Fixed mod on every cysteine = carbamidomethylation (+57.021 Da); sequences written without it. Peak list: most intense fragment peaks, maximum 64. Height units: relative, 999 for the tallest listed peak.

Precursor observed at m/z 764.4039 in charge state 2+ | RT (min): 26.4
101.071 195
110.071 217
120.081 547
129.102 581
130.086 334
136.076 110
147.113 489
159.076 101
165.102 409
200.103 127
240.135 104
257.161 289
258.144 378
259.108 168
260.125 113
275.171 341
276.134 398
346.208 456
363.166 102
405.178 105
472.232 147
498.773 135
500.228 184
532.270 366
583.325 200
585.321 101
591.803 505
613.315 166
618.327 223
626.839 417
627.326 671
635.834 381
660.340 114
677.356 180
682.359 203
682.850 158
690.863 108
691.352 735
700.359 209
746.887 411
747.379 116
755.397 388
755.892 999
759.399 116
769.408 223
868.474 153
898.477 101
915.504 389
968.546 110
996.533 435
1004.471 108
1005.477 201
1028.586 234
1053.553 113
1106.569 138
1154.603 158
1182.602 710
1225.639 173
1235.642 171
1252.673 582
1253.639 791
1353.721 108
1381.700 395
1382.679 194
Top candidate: FQSHIRVQGEAQK (confident, 99%)
Modified residues: none | Calculated monoisotopic mass: 1526.7954 Da | Error: -1.4 ppm | Matched intensity: 80% | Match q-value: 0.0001 | Residues the ladder does not order: none
Fragment matches: 755.892 -> parent-NH3 2+, 1253.639 -> b11, 691.352 -> b12 2+, 1182.602 -> b10, 627.326 -> b11 2+, 1252.673 -> y11, 129.102 -> y1-H2O, 120.081 -> immonium F, 591.803 -> b10 2+, 147.113 -> y1, 346.208 -> y3, 996.533 -> b8, 626.839 -> y11 2+, 276.134 -> b2, 1381.700 -> b12, 915.504 -> y8, 755.397 -> parent-H2O 2+, 258.144 -> y2-NH3, 532.270 -> y5, 275.171 -> y2, 130.086 -> y1-NH3, 257.161 -> y2-H2O, 1028.586 -> y9, 769.408 -> b6, 110.071 -> immonium H, 583.325 -> y10 2+, 101.071 -> immonium Q, 500.228 -> b4, 1225.639 -> a11, 1235.642 -> b11-H2O, 259.108 -> b2-NH3, 613.315 -> b5, 1154.603 -> a10, 868.474 -> b7, 472.232 -> a4, 498.773 -> b8 2+, 200.103 -> internal-AQ, 759.399 -> y7, 660.340 -> y6, 1053.553 -> b9, 968.546 -> a8, 690.863 -> y12 2+, 363.166 -> b3, 898.477 -> y8-NH3

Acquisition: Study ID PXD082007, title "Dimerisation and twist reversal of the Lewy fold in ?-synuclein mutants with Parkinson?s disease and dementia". The sample was obtained from Homo sapiens. Experimental condition: material: brain; extract: sarkosyl-insoluble fraction; method: label-free LC-MS/MS, Q Exactive Plus. The protease used was trypsin. These are HCD spectra.